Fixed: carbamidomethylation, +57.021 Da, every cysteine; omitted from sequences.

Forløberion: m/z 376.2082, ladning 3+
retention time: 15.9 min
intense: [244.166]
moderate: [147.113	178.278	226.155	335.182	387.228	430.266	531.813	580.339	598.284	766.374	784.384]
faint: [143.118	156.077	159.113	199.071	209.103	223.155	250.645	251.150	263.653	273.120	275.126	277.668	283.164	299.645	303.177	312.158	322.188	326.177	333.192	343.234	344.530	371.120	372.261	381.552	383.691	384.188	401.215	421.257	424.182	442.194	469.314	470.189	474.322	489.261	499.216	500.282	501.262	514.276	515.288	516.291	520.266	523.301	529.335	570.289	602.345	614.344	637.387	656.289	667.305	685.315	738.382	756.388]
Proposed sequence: [Carbamyl]-KPDVDITAPK - 0.30
Identified fragments: 244.166 [y2]; 226.155 [y2-H2O]; 147.113 [y1]; 598.284 [b5]; 384.188 [b3]; 570.289 [a5]; 312.158 [int PDV]; 299.645 [b5++]; 251.150 [b2-H2O]; 529.335 [y5]

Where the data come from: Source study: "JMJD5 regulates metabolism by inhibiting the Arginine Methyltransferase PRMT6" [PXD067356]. Species in the dataset: Homo sapiens and Mus musculus. Recorded for this sample: genotype: JMJD5 catalytically dead mutant. Proteolysis was carried out with trypsin. Instrument: Orbitrap Fusion Lumos; fragmentation: HCD.